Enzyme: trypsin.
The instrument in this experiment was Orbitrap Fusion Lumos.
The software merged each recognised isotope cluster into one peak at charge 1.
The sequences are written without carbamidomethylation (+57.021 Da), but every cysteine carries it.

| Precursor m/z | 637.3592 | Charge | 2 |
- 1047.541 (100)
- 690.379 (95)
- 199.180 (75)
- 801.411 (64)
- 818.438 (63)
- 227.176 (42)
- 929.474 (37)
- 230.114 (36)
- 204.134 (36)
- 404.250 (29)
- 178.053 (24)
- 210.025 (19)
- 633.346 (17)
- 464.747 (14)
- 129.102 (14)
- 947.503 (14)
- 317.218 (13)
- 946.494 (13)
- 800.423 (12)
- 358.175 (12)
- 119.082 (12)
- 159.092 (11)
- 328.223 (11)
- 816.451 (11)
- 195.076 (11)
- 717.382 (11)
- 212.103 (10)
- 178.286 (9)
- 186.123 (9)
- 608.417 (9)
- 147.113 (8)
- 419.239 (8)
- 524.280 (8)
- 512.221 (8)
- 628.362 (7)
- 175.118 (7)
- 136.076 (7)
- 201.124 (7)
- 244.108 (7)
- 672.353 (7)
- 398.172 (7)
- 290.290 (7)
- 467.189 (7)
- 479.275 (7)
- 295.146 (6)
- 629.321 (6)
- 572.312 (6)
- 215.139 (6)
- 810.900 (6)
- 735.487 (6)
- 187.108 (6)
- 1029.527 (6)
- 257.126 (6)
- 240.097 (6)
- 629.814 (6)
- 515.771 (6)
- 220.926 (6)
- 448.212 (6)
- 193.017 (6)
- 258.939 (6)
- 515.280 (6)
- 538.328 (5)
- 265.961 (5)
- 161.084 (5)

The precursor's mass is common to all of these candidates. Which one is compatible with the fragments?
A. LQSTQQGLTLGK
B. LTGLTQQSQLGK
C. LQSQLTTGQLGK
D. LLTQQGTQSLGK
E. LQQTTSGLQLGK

D, namely LLTQQGTQSLGK.

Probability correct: 0.99
Explained peaks: y1-H2O = 129.10, y1 = 147.11, y2-H2O = 186.12, y2-NH3 = 187.11, a2 = 199.18, int. SL = 201.12, y2 = 204.13, int. TQ-H2O = 212.10, int. LT = 215.14, b2 = 227.18, int. TQ = 230.11, int. QQ = 257.13, y3 = 317.22, b3 = 328.22, int. TQQ = 358.18, y4 = 404.25, y9-H2O++ = 464.75, y5-NH3 = 515.28, y10++ = 524.28, y7 = 690.38, y8-H2O = 800.42, y8-NH3 = 801.41, y8 = 818.44, y9-NH3 = 929.47, y9 = 946.49, y9 M+1 = 947.50, y10-H2O = 1029.53, y10 = 1047.54